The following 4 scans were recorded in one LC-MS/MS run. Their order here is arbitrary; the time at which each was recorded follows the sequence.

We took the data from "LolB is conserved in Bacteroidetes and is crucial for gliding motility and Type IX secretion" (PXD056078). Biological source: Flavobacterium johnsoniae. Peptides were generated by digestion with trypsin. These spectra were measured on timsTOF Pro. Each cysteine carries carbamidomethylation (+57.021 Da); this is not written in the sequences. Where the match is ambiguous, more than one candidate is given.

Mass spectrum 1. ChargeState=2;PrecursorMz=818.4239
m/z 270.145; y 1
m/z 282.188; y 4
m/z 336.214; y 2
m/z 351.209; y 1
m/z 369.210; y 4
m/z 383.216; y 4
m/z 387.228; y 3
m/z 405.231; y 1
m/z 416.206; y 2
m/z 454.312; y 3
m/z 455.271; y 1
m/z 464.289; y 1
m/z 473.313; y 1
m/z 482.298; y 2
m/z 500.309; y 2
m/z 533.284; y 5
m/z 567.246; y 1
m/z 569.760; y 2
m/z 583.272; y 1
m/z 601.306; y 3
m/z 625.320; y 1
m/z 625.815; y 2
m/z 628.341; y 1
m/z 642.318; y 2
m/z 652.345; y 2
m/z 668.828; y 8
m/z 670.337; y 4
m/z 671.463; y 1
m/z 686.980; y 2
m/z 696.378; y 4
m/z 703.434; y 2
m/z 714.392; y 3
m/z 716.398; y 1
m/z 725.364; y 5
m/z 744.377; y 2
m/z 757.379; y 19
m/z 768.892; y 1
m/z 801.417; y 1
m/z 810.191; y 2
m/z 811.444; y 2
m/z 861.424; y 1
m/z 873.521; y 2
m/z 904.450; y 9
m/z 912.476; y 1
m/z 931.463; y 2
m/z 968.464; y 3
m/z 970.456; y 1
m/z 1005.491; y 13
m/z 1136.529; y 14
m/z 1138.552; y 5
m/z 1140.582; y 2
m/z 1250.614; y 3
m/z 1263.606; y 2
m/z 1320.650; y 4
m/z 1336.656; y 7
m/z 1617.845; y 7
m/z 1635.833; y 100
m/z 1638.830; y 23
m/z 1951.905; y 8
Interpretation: VSLSLMTFSHQMVR (prob. 0.99)
Annotation: b4-H2O at 369.210 | b4 at 387.228 | y3 at 405.231 | b5-H2O at 482.298 | b5 at 500.309 | y4 at 533.284 | y10^2 at 625.320 | y11^2 at 668.828 | y5 at 670.337 | b7-H2O at 714.392 | y12^2 at 725.364 | y6 at 757.379 | y13^2 at 768.892 | y7 at 904.450 | y8 at 1005.491 | y9 at 1136.529 | y11 at 1336.656 | precursor at 1635.833
Retention time: 42.4 min

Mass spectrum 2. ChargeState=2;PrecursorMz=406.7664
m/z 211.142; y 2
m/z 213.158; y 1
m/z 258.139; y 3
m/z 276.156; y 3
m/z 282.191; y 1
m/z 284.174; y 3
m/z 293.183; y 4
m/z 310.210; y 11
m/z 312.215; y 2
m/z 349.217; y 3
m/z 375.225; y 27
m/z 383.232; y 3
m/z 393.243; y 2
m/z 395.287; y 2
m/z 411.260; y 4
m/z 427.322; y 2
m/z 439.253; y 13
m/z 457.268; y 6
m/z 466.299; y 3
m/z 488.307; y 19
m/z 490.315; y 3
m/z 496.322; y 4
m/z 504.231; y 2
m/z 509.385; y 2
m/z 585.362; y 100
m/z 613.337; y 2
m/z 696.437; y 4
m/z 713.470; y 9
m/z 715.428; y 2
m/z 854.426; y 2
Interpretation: VKPLVEK (prob. 0.95)
Annotation: b2-NH3 at 211.142 | internal LV at 213.158 | y2 at 276.156 | y5^2 at 293.183 | y3 at 375.225 | internal PLVE at 439.253 | y4 at 488.307 | y5 at 585.362 | y6-NH3 at 696.437
Retention time: 12.0 min

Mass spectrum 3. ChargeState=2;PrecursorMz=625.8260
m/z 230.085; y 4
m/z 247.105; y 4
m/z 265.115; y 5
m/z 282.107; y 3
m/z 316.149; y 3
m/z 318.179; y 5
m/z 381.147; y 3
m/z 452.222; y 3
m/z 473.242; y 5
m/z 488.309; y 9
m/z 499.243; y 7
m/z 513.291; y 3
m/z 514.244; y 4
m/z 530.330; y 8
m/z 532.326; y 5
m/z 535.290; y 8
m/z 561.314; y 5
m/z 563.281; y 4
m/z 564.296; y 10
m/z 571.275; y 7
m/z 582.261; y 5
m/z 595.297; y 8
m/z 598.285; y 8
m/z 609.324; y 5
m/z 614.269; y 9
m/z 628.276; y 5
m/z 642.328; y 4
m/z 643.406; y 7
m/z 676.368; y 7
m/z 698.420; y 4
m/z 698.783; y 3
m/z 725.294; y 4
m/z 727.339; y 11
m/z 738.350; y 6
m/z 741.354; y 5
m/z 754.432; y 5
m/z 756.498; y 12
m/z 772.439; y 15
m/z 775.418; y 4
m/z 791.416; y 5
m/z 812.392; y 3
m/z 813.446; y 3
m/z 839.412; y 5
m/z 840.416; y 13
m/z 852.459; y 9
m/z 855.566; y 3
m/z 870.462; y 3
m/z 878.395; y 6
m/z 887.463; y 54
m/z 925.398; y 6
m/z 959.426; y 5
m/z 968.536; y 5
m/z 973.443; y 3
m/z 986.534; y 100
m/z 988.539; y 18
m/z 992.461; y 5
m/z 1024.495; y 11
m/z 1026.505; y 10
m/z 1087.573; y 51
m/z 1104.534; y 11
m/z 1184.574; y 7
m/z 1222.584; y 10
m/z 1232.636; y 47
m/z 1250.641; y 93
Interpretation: YTVDFHDILK (prob. 0.99)
Annotation: b2-H2O at 247.105 | b2 at 265.115 | internal TVD at 316.149 | y4 at 488.309 | y9-H2O^2 at 535.290 | y6-H2O at 754.432 | y6 at 772.439 | y7 at 887.463 | y8-H2O at 968.536 | b8-H2O at 973.443 | y8 at 986.534 | y9 at 1087.573 | b9 at 1104.534 | precursor at 1250.641
Retention time: 39.9 min

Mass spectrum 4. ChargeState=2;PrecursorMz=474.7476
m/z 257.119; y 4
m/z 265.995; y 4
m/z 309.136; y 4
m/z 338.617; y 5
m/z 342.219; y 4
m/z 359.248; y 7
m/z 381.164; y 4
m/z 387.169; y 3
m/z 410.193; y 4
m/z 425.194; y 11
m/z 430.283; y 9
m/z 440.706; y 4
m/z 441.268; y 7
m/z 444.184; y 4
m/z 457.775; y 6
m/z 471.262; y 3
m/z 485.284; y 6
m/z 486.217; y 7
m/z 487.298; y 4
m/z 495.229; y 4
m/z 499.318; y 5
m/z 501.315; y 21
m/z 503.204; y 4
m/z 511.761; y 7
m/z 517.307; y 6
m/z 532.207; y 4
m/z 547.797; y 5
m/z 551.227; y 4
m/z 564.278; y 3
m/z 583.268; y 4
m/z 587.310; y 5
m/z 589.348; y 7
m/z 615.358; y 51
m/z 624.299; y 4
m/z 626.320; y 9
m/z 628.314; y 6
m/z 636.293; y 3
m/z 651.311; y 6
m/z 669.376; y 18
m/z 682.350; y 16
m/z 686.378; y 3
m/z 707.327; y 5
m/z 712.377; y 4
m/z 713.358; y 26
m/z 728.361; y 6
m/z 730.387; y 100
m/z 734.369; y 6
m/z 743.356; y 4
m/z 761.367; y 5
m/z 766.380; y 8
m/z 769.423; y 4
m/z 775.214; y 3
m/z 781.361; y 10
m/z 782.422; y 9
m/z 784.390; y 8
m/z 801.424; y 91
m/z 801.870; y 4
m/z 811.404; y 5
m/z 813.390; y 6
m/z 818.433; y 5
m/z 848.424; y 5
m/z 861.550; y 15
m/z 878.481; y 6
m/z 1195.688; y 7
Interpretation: FADNAAAIR (prob. 0.99)
Annotation: y3-NH3 at 342.219 | y4 at 430.283 | y5 at 501.315 | y6 at 615.358 | y7-H2O at 712.377 | y7-NH3 at 713.358 | y7 at 730.387 | y8-NH3 at 784.390 | y8 at 801.424
Retention time: 20.1 min